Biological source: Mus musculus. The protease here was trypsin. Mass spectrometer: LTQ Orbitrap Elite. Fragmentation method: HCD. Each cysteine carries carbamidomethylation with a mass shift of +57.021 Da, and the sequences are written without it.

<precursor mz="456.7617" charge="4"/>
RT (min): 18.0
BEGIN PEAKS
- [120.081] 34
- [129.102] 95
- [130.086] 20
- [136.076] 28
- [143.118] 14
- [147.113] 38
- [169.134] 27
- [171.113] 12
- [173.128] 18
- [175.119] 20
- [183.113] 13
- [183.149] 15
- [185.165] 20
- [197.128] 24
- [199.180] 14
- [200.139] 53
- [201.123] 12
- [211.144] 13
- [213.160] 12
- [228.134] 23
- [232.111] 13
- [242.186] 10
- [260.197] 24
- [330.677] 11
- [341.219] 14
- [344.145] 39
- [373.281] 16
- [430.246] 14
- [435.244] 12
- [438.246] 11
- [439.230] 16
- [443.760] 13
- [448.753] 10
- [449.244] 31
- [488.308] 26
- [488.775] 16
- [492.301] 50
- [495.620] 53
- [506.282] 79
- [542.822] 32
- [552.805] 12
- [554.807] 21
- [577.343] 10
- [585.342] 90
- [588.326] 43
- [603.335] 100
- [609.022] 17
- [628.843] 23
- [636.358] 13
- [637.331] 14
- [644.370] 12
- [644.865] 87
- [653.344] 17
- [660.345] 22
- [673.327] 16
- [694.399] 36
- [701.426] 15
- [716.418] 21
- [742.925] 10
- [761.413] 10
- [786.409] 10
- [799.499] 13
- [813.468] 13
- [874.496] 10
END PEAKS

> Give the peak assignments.
  147.113 y1
  260.197 y2
  373.281 y3
  488.308 y4
  603.335 y5
  716.418 y6
  813.468 y7
  242.186 b2
  506.282 b9²⁺
  554.807 b10²⁺
  129.102 y1-H2O
  130.086 y1-NH3
  169.134 b3-H2O²⁺
  448.753 b8-H2O²⁺
  449.244 b8-NH3²⁺
  660.345 b12-NH3²⁺
  344.145 int IDD

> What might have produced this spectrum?
1) KLLSSDRNPPIDDLIK - 0.99

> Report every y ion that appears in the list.
y1, y2, y3, y4, y5, y6 and y7.

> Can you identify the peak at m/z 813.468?
m/z 813.468 corresponds to y7, i.e. the last 7 residues (PIDDLIK), charge 1+.

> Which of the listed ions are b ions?
b2, b9 and b10.

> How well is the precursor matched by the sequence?
Calculation gives m/z 456.7611, hence an error of +1.3 ppm.